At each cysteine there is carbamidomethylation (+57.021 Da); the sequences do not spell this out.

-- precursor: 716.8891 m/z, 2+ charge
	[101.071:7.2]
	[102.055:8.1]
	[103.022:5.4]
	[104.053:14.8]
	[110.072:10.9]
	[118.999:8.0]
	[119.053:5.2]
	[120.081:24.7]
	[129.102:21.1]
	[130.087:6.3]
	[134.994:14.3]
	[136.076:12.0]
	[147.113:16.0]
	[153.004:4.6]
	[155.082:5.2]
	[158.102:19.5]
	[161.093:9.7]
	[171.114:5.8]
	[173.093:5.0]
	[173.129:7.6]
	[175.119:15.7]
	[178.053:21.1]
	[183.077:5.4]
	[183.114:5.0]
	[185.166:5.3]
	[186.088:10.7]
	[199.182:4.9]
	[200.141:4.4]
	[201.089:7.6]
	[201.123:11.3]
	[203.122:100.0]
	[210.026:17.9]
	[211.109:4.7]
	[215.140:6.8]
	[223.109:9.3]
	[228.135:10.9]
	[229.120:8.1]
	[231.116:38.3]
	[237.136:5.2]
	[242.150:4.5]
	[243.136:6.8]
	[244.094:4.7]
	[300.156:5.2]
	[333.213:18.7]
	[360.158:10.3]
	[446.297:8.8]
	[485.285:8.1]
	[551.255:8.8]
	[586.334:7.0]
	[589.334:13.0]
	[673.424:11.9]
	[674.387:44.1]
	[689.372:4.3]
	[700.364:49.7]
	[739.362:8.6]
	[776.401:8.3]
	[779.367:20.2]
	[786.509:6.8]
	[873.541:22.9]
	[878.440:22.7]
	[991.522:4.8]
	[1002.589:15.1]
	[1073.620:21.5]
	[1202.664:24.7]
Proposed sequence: MVEAESLNLLSVK
How sure: 99%
Lower-ranked matches: none close
Modified residues: none
Elemental formula: C62H109N15O21S
Precursor mass error: -0.5 ppm
Bonds covered: 9 of 12
Species: Saccharomyces cerevisiae
Fragment matches: 147.113 (y1), 333.213 (y3), 446.297 (y4), 673.424 (y6), 786.509 (y7), 873.541 (y8), 1002.589 (y9), 1073.620 (y10), 1202.664 (y11), 231.116 (b2), 360.158 (b3), 129.102 (y1-H2O), 130.087 (y1-NH3), 203.122 (a2), 300.156 (int(VEA)), 102.055 (E immonium), 104.053 (M immonium)

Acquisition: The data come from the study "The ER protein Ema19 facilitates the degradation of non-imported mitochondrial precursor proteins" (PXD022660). Species in the dataset: Chlamydomonas reinhardtii and Saccharomyces cerevisiae. Recorded for this sample: material: cell lysate; medium: full medium with 2% glucose; extract: GFP-Trap co-immunoprecipitation, on-bead tryptic digest. Digested with trypsin. For these measurements the instrument was Q Exactive HF. Charge deconvolution was applied to those fragments whose charge was readable.